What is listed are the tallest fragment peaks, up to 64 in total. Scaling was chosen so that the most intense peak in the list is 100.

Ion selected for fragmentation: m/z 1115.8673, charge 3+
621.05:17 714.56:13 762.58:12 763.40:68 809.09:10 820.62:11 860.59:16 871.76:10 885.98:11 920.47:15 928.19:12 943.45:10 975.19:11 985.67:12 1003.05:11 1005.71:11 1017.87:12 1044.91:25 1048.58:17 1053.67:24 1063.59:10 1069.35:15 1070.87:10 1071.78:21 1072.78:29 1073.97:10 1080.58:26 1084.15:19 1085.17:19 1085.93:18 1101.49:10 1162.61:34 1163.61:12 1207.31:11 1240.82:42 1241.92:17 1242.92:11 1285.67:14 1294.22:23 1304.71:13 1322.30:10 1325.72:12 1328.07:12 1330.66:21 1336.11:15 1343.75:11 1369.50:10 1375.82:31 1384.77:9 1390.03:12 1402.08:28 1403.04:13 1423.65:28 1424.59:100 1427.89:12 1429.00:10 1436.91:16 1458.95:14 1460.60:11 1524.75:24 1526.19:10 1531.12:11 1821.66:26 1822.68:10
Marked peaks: no assignments
Putative peptide: unidentified
Observed mass: 3344.580 Da

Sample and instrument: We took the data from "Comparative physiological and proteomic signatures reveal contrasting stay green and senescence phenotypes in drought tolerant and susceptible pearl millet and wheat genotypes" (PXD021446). The study covers Triticum aestivum and [Pennisetum] glaucum subsp. monodii. Sample conditions: extract: total protein, SDS-PAGE pre-fractionated, in-gel tryptic digest. The peptides result from digestion with trypsin. Which instrument and fragmentation? LTQ Orbitrap Elite and CID. Fragments were measured at unit resolution, so match them within 0.5 m/z.